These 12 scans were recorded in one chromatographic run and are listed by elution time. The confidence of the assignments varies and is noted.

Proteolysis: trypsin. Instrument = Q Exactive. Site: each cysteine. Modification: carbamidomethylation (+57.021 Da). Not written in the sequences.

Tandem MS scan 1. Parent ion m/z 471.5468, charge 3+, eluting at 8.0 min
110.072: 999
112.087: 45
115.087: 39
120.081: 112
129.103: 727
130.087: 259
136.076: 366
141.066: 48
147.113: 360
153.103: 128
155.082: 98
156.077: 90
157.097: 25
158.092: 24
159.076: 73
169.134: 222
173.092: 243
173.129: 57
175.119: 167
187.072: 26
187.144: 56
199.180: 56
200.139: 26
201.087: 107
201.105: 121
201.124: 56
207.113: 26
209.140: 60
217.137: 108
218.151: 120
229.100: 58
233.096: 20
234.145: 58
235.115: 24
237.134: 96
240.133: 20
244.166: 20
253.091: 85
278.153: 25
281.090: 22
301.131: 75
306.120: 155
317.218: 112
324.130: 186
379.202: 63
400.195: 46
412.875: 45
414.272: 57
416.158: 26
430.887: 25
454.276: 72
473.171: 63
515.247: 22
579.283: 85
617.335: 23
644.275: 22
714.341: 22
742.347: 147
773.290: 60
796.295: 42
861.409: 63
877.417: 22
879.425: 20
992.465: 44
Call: AN[Deamidated]HPMEDYHVAK [confident, 98%]
Molecular formula: C61H89N17O20S
Share of listed intensity explained: 65%
Fragment matches:
110.072 imm(H)
129.103 y1-H2O
130.087 y1-NH3
136.076 imm(Y)
147.113 y1
159.076 a2
187.072 b2
200.139 y2-H2O
201.105 int PM-CO
201.124 y2-NH3
209.140 int HV-CO
218.151 y2
229.100 int PM
237.134 int HV
253.091 int N[Deamidated]H
301.131 int YH
306.120 b3-H2O
317.218 y3
324.130 b3
400.195 int YHV
416.158 int DYH
454.276 y4
473.171 int PMED
617.335 y5
773.290 int PMEDYH
796.295 b7
861.409 y7
992.465 y8

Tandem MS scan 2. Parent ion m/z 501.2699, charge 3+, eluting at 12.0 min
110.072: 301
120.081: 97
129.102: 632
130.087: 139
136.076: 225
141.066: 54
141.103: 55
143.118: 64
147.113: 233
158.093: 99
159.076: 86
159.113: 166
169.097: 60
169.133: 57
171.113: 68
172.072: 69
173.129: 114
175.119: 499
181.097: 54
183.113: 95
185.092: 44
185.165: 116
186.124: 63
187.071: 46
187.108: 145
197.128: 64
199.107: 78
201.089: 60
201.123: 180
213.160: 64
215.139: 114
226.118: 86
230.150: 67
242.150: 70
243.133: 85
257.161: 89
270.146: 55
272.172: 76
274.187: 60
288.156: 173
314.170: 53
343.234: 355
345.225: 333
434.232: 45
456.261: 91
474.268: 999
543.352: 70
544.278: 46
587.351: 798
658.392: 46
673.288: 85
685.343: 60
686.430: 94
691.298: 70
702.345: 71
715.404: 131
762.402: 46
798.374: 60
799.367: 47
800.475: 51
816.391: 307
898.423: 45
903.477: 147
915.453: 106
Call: none found

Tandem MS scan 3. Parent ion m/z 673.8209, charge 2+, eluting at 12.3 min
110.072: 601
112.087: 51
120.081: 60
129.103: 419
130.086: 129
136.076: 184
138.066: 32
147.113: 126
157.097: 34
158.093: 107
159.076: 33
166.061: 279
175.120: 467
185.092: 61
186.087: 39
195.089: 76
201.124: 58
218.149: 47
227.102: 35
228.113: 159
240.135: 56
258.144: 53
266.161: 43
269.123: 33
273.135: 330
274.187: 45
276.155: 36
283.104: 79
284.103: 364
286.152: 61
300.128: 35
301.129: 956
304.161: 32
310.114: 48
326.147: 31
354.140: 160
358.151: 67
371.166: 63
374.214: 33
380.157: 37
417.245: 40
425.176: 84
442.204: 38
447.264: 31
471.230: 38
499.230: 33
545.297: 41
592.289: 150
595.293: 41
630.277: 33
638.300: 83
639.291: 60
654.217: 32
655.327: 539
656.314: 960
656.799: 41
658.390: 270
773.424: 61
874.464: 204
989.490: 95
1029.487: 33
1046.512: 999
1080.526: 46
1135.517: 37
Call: no confident match

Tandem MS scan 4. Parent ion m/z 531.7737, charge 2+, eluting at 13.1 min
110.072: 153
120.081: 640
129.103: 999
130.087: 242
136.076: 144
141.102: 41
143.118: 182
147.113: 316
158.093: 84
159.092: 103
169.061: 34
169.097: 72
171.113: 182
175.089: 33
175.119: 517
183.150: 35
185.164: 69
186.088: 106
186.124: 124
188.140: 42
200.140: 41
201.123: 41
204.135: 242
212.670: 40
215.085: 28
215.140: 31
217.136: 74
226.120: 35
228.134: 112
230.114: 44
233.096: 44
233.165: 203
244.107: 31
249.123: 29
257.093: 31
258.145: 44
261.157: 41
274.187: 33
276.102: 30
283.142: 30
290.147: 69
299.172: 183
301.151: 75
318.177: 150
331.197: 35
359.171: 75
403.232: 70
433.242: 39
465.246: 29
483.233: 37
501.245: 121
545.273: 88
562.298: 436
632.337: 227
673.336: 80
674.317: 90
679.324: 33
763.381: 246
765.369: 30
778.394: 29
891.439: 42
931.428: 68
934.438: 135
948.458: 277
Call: IGQMTQIDR selected as M+1 [confident, 99%]
Molecular formula: C43H76N14O15S
Share of listed intensity explained: 27%
Fragment matches:
143.118 a2
158.093 y1-NH3
171.113 b2
175.119 y1
290.147 y2
299.172 b3
403.232 y3
632.337 y5
763.381 y6
891.439 y7
931.428 y8-NH3
948.458 y8

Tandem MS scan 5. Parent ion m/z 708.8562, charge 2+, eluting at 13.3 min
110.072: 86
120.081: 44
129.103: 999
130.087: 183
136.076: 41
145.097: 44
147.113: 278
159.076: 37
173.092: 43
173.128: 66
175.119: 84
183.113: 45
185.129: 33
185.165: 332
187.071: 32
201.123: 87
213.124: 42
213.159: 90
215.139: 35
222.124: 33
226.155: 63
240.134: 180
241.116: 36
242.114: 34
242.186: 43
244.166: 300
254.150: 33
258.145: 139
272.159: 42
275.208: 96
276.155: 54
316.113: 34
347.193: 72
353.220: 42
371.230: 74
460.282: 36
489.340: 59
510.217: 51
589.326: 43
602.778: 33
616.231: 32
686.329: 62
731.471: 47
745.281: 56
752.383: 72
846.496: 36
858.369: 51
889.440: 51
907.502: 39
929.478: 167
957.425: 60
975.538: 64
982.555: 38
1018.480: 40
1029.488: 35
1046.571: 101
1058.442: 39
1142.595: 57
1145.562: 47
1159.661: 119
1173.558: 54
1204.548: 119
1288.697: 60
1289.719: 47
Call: IVGEEHYEIAQ[Deamidated]K [confident, 99%]
Molecular formula: C63H97N15O22
Share of listed intensity explained: 49%
Fragment matches:
110.072 imm(H)
129.103 y1-H2O
130.087 y1-NH3
136.076 imm(Y)
147.113 y1
185.165 a2
213.159 b2
242.186 a3
258.145 y2-H2O
276.155 y2
316.113 int GEE
347.193 y3
460.282 y4
602.778 y10^2
752.383 y6
889.440 y7
957.425 b8
1018.480 y8
1204.548 y10

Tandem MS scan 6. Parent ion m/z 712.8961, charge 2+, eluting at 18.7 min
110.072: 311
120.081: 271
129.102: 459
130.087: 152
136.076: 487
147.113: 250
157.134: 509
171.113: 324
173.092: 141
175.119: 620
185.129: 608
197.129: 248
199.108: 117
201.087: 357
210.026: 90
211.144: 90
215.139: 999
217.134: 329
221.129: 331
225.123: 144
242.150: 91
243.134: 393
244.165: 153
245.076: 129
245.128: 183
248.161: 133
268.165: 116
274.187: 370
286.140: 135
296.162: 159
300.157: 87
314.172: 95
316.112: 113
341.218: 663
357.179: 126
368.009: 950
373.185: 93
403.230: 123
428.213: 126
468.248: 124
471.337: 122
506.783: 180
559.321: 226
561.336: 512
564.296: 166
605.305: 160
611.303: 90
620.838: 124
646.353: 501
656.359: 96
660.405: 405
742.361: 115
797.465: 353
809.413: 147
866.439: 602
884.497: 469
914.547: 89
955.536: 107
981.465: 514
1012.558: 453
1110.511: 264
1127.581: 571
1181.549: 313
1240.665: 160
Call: no confident match

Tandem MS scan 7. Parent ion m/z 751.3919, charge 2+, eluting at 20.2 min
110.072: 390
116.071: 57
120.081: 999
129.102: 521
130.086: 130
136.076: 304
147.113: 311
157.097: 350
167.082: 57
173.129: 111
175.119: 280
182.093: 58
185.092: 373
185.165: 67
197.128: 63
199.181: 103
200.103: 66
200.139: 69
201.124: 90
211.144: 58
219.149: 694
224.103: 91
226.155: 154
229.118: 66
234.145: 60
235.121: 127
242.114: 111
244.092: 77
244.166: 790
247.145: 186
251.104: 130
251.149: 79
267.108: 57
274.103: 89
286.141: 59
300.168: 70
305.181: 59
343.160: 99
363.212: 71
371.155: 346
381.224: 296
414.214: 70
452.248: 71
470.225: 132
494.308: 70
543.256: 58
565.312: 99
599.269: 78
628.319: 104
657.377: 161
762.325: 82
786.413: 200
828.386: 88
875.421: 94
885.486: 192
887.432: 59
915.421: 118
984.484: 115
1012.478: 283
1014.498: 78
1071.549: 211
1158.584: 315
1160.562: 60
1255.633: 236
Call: VFPSGEVQ[Deamidated]YLHPK [confident, 99%]
Molecular formula: C71H104N16O20
Share of listed intensity explained: 77%
Fragment matches:
110.072 imm(H)
120.081 imm(F)
129.102 y1-H2O
130.086 y1-NH3
136.076 imm(Y)
147.113 y1
157.097 int PS-CO
167.082 int PS-H2O
185.092 int PS
201.124 int EV-CO
219.149 a2
224.103 int PSG-H2O
226.155 y2-H2O
229.118 int EV
235.121 int HP
242.114 int PSG
244.166 y2
247.145 b2
251.149 int LH
274.103 int SGE
286.141 int GEV
363.212 y3-H2O
371.155 int PSGE
381.224 y3
414.214 int YLH
470.225 int PSGEV
494.308 y4
543.256 int Q[Deamidated]YLH
599.269 int PSGEVQ[Deamidated]
628.319 y11^2
657.377 y5
786.413 y6
828.386 b8-NH3
885.486 y7
1071.549 y9
1158.584 y10
1255.633 y11

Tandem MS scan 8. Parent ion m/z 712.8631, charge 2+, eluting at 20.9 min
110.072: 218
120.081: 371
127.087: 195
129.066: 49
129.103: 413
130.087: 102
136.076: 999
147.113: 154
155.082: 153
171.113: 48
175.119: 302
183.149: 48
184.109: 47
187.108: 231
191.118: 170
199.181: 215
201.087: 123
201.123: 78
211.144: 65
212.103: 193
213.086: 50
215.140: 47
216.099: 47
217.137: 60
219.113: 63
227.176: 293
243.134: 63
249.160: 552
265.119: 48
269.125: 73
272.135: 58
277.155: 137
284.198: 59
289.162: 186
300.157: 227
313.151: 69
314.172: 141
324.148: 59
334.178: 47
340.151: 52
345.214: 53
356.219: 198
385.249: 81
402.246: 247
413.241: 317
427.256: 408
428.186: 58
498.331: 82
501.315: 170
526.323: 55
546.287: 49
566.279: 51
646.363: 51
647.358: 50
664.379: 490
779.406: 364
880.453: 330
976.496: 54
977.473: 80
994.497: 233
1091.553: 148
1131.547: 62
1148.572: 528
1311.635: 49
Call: no peptide assigned

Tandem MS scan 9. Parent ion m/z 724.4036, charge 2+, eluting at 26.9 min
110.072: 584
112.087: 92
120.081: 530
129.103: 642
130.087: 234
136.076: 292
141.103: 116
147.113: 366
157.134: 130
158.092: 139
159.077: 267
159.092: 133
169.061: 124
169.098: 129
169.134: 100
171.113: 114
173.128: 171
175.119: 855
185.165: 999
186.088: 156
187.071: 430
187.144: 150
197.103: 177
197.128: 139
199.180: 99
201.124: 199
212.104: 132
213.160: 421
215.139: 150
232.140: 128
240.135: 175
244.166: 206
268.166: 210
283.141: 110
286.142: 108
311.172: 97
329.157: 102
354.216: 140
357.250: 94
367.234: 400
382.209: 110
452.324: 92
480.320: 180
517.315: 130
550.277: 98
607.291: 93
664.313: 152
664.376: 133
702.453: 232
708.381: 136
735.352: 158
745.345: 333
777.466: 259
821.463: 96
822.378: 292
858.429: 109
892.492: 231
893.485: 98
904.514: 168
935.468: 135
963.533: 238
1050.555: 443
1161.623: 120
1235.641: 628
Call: GRDTISDIITSIR selected as M+1 [leaning, 70%]
Fragment matches:
112.087 imm(R-NH3)
158.092 y1-NH3
175.119 y1
197.103 b2-NH3
329.157 b3
702.453 y6
745.345 b7
858.429 b8
904.514 y8

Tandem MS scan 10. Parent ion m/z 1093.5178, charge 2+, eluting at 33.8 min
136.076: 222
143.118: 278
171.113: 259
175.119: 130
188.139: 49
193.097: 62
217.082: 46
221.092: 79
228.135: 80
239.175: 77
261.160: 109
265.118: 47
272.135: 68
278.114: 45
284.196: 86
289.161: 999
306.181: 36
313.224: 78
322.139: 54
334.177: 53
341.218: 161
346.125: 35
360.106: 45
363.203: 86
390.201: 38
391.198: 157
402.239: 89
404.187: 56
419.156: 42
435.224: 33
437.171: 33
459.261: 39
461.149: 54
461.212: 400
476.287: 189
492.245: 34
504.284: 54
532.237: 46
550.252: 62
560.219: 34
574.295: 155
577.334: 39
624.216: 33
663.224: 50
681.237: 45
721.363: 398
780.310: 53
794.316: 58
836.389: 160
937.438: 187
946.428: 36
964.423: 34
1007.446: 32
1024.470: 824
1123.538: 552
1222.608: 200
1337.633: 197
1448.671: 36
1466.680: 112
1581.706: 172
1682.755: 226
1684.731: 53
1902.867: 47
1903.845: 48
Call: unknown

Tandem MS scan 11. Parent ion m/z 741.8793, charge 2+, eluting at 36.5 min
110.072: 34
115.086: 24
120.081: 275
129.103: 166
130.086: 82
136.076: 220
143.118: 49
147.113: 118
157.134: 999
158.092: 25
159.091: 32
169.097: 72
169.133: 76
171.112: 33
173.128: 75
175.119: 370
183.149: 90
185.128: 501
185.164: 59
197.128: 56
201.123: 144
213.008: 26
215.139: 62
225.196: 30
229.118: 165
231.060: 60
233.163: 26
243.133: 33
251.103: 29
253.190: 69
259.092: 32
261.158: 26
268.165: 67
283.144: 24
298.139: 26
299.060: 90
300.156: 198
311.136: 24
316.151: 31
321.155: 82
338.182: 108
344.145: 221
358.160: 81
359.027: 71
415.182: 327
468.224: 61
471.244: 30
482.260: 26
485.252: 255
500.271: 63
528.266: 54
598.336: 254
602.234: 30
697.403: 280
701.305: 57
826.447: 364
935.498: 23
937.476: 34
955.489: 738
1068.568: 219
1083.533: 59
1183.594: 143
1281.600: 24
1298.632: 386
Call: no confident match

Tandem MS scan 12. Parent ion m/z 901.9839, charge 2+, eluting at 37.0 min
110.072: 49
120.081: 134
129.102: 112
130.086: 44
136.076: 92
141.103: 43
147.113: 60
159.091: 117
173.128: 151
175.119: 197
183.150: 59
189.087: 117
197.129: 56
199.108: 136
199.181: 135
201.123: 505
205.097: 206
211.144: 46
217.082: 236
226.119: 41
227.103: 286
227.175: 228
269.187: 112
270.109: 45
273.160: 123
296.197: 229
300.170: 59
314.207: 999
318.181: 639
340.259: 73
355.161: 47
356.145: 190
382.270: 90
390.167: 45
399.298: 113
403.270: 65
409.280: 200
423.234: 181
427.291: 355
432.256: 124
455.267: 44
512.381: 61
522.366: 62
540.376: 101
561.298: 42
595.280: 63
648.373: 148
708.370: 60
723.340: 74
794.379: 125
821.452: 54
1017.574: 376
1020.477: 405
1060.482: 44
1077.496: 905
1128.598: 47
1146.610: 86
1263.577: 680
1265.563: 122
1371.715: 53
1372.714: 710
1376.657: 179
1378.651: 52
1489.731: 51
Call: FGIIPQ[Deamidated]EPVLFEGTVR [confident, 98%]
Molecular formula: C85H131N19O24
Share of listed intensity explained: 26%
Fragment matches:
120.081 imm(F)
175.119 y1
205.097 b2
300.170 b3-H2O
318.181 b3
356.145 int PQ[Deamidated]E
432.256 y4
561.298 y5
708.370 y6
821.452 y7
1017.574 y9
1128.598 y10-H2O
1146.610 y10
1371.715 b12
1372.714 y12